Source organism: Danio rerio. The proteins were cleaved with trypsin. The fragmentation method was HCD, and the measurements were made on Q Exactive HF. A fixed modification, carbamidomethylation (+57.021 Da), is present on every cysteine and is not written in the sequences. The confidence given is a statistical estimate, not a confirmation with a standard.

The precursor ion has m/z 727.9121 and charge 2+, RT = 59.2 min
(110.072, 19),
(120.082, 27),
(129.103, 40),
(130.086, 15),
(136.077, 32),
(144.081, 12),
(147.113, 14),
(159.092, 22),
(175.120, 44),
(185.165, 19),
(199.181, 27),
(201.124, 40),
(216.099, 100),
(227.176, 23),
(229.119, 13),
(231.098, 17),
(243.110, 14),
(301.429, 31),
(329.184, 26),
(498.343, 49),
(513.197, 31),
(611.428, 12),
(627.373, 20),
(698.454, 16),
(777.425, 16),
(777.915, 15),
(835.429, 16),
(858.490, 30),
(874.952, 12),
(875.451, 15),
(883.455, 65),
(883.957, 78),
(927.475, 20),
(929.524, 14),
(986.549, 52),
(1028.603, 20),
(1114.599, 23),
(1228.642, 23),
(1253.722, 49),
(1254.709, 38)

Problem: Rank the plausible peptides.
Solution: ILNQGACSLPILR
Est. probability: 99%
Alternatives: n/a

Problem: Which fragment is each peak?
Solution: 175.120 (y_1); 199.181 (a_2); 227.176 (b_2); 498.343 (y_4); 611.428 (y_5); 698.454 (y_6); 858.490 (y_7); 929.524 (y_8); 986.549 (y_9); 1114.599 (y_10); 1228.642 (y_11)